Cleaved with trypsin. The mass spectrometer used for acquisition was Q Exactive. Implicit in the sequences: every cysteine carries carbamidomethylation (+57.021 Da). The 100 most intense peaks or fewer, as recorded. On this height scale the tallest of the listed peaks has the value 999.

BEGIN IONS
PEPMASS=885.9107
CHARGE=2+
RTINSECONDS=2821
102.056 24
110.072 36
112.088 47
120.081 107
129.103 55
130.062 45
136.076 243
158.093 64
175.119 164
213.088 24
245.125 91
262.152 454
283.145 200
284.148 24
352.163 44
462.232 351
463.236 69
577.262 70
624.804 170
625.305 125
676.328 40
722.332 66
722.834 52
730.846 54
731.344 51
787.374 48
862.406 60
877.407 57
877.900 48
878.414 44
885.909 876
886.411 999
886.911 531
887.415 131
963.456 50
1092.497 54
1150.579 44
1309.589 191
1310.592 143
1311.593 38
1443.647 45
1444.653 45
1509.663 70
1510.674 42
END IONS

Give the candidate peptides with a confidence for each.
YFPDRETWVDAESR - 99%

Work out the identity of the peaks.
imm E 102.056
imm R-NH3 112.088
imm F 120.081
imm Y 136.076
y1-NH3 158.093
y1 175.119
int(PD) 213.088
y2-NH3 245.125
y2 262.152
a2 283.145
a2 isotope 284.148
y4 462.232
y4 isotope 463.236
y5 577.262
y10++ 624.804
y10++ isotope 625.305
y6 676.328
y12-NH3++ 722.332
y12-NH3++ isotope 722.834
y12++ 730.846
y12++ isotope 731.344
y7 862.406
p++ 885.909
p++ isotope 886.411
p++ 2nd isotope 886.911
p++ 3rd isotope 887.415
y8 963.456
y9 1092.497
b10 1309.589
b10 isotope 1310.592
b10 2nd isotope 1311.593
y12-NH3 1443.647
y12-NH3 isotope 1444.653
b12 1509.663
b12 isotope 1510.674